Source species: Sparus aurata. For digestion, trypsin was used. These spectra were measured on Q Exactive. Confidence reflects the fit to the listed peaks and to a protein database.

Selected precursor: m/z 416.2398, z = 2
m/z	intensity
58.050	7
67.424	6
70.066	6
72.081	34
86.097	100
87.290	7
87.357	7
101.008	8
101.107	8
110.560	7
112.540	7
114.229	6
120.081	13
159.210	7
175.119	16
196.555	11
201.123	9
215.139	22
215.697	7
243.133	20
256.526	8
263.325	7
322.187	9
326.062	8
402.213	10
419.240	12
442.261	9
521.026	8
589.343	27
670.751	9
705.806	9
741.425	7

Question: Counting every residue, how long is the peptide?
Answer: The peptide is 7 residues long.

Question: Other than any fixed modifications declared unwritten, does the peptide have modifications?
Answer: None.

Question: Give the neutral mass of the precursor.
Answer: 830.465 Da, i.e. (m/z − 1.00728) × 2.

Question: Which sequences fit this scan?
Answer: LEAVPFR (prob. 95%)

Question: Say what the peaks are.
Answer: y1 at 175.119, y2 at 322.187, y3 at 419.240, y5 at 589.343, b2 at 243.133, y3-NH3 at 402.213, a2 at 215.139, immonium P at 70.066, immonium V at 72.081, immonium L/I at 86.097, immonium F at 120.081

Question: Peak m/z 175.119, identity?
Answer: The ion observed at m/z 175.119 is y1. It represents the last residue (R), charge 1+.

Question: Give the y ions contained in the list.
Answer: y1, y2, y3 and y5.

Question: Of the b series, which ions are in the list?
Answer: b2.

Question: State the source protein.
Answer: Glycogen debranching enzyme (AGL, A0A671UFB2), residues 1073 to 1079.